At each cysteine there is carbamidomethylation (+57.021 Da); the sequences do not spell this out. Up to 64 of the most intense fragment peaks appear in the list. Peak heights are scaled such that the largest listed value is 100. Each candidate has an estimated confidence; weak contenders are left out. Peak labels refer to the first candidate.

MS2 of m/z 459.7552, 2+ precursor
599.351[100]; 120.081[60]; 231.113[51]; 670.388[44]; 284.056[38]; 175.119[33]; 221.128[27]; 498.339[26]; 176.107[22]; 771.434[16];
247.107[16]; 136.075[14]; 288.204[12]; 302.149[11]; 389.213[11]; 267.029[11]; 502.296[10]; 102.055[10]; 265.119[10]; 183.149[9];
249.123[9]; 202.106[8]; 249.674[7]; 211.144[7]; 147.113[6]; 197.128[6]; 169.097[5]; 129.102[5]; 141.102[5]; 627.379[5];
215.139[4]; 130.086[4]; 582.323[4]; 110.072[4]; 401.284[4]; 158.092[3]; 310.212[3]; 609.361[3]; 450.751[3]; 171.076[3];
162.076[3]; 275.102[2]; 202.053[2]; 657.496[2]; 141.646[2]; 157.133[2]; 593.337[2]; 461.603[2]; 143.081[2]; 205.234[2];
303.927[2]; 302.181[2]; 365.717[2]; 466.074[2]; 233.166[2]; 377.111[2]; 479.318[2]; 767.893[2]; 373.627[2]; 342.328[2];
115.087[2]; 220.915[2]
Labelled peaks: 175.12: y1, 389.21: y3, 502.30: y4, 599.35: y5, 670.39: y6, 771.43: y7, 249.12: b2, 158.09: y1-NH3, 582.32: y5-NH3, 231.11: b2-H2O, 302.15: b3-H2O, 221.13: a2, 450.75: precursor-H2O++, 141.10: AP-CO internal, 169.10: AP internal, 183.15: PL-CO internal, 211.14: PL internal, 310.21: PLV internal, 120.08: immonium F
Putative IDs:
  FTAPLVDR (0.99)
Modifications: none
Monoisotopic mass: 917.4971 Da
Bond coverage: 6 of 7
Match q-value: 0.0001
Protein match: Myosin-binding protein C, fast-type (mybpc2b, A0A8M1N4T5)
Protein positions: 1015-1022
Order taken from the database: V6-D7

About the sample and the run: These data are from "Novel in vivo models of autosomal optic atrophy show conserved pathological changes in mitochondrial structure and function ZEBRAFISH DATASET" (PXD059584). This sample is of Danio rerio origin. Sample conditions: material: larval heads. Peptides were produced with trypsin as the protease. The peptides were measured on Q Exactive. These are deconvoluted peaks, so an ion of higher charge, the precursor included, can appear at its 1+ m/z.